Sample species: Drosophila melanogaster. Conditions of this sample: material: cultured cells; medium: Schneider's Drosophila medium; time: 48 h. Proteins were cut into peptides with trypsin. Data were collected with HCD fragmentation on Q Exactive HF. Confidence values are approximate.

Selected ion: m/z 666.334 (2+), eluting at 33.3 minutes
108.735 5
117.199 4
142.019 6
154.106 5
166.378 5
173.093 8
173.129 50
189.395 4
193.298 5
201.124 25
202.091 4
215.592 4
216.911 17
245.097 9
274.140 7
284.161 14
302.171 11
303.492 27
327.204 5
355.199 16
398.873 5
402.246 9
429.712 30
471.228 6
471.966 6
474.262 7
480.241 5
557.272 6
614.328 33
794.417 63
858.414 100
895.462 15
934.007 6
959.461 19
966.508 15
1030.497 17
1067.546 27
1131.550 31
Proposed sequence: TVTATPM[+15.9949]PDNLR
Est. probability: 99%
Other possibilities: nothing close
Molecular formula: C55H94N16O20S
Theoretical neutral mass: 1330.6551 Da
Intensity explained: 83%
Bond coverage: 6 of 11
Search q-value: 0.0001
Measured neutral mass: 1330.653 Da
Assignments:
y7: 858.41
y7-CH4SO: 794.42
a2: 173.13
y5: 614.33
y10: 1131.55
y7(2+): 429.71
y10-CH4SO: 1067.55
b2: 201.12
y8: 959.46
y9: 1030.50
b4-H2O: 355.20
y9-CH4SO: 966.51
y8-CH4SO: 895.46
b3-H2O: 284.16
b3: 302.17
PM[+15.9949] internal: 245.10
y3: 402.25
TA internal: 173.09
TAT internal: 274.14
b5: 474.26
y8-H2O(2+): 471.23
y10-H2O(2+): 557.27
y8(2+): 480.24